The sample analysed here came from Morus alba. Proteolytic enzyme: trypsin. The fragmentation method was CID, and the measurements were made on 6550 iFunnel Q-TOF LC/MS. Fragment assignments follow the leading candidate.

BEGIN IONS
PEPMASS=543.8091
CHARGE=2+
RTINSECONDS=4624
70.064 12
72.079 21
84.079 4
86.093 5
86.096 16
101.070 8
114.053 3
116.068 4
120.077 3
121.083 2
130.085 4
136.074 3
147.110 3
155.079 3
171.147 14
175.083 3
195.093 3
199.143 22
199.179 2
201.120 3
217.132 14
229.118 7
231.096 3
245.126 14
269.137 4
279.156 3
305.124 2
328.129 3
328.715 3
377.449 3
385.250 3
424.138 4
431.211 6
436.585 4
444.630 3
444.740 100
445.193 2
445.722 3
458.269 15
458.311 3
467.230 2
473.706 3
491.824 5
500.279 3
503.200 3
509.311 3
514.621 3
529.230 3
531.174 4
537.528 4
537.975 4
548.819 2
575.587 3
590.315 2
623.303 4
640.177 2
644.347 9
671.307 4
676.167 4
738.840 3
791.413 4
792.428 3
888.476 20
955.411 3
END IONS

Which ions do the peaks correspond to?
- y4+, 458.269
- y5+ +W, 644.347
- y6+ +F, 791.413
- y7++ +P, 444.740
- b2+ +VV, 199.143
- a2+, 171.147
- int PF-CO, 217.132
- int PF, 245.126
- imm. P, 70.064
- imm. V, 72.079
- imm. F, 120.077

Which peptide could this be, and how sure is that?
VVPFWPSVR (0.98)

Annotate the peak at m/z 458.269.
The signal at m/z 458.269 corresponds to y4+, namely the last 4 residues (PSVR), charge 1+.

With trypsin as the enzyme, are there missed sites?
None present.